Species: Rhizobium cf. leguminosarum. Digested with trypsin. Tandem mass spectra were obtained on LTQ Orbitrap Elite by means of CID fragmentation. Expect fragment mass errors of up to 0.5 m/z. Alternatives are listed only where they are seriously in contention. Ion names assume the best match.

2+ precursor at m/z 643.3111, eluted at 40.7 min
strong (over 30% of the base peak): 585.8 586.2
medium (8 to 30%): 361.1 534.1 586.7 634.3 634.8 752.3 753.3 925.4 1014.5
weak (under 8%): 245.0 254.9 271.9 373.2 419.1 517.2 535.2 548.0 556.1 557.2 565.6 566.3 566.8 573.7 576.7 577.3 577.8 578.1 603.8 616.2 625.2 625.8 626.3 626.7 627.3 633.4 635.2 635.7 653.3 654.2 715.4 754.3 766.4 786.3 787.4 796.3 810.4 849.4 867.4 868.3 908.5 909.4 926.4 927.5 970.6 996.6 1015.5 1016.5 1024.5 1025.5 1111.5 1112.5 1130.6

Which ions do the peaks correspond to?
| m/z | ion |
|---|---|
| 361.1 | y3+ |
| 653.3 | y5+ |
| 752.3 | y6+ |
| 867.4 | y7+ |
| 1014.5 | y8+ |
| 585.8 | y9++ |
| 419.1 | b3+ |
| 534.1 | b4+ |
| 633.4 | b5+ |
| 796.3 | b6+ |
| 925.4 | b7+ |
| 1024.5 | b8+ |
| 1111.5 | b9+ |
| 849.4 | y7-H2O+ |
| 517.2 | b4-NH3+ |
| 616.2 | b5-NH3+ |
| 634.3 | p-H2O++ |
| 535.2 | b4+ M+1 |
| 654.2 | y5+ M+1 |
| 753.3 | y6+ M+1 |
| 868.3 | y7+ M+1 |
| 926.4 | b7+ M+1 |
| 1015.5 | y8+ M+1 |
| 1025.5 | b8+ M+1 |
| 1112.5 | b9+ M+1 |

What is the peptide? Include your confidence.
DRFDVYEVSR [0.99]

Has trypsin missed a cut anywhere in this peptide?
Yes, 1; the enzyme did not cut after R2.

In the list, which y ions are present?
y3, y5, y6, y7, y8 and y9.

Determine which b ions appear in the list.
b3, b4, b5, b6, b7, b8 and b9.